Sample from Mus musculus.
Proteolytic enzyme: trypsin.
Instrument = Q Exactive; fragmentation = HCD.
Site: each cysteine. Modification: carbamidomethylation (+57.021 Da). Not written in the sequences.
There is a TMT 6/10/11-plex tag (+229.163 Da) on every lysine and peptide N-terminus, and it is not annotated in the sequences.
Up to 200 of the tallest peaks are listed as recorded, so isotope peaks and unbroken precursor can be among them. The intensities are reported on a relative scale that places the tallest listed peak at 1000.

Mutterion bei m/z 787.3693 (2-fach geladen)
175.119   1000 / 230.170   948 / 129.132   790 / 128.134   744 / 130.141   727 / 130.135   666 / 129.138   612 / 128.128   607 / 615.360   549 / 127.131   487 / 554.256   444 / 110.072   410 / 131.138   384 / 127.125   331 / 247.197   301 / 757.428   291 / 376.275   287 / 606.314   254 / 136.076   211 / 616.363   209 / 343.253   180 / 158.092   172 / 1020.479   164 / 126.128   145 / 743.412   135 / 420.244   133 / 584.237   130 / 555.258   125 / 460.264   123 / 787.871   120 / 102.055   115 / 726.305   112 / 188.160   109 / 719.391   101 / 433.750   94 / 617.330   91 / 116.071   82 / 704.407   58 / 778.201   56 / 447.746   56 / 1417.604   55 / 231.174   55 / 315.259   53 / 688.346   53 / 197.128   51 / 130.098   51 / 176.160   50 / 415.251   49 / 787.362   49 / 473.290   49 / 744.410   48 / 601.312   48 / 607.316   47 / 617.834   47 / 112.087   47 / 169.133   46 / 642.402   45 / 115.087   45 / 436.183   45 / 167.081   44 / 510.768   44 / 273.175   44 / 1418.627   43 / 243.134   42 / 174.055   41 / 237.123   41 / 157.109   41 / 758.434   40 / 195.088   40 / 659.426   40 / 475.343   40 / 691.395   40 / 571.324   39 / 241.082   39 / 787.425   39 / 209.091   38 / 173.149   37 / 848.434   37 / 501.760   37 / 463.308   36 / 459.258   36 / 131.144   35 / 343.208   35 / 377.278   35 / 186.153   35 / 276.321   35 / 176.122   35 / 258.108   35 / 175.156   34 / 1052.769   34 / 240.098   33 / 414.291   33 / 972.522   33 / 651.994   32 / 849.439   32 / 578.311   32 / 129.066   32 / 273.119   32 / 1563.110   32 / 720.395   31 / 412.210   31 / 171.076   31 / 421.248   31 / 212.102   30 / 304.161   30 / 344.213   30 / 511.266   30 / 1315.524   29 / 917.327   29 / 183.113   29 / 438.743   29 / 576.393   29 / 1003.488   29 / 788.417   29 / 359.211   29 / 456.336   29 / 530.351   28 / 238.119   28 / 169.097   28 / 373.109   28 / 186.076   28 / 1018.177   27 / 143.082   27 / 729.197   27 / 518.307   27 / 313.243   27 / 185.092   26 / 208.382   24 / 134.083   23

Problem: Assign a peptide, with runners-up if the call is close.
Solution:
* W[Trp->Kynurenin]GELEGDTYDR [highly likely]

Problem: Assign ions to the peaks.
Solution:
* 102.06 = immonium E
* 112.09 = immonium R-17
* 126.13 = tag reporter
* 127.13 = tag reporter
* 127.13 = tag reporter
* 128.13 = tag reporter
* 128.13 = tag reporter
* 129.13 = tag reporter
* 129.14 = tag reporter
* 130.14 = tag reporter
* 130.14 = tag reporter
* 131.14 = tag reporter
* 131.14 = tag reporter
* 136.08 = immonium Y
* 157.11 = y1-18
* 158.09 = y1-17
* 175.12 = y1
* 176.12 = y1 13C
* 230.17 = tag ion
* 231.17 = tag ion 13C
* 273.12 = y2-17
* 420.24 = b1
* 421.25 = b1 13C
* 436.18 = y3-17
* 459.26 = b2-18
* 554.26 = y4
* 555.26 = y4 13C
* 578.31 = a3
* 691.40 = a4
* 719.39 = b4
* 720.40 = b4 13C
* 726.31 = y6
* 848.43 = b5
* 849.44 = b5 13C
* 1020.48 = b7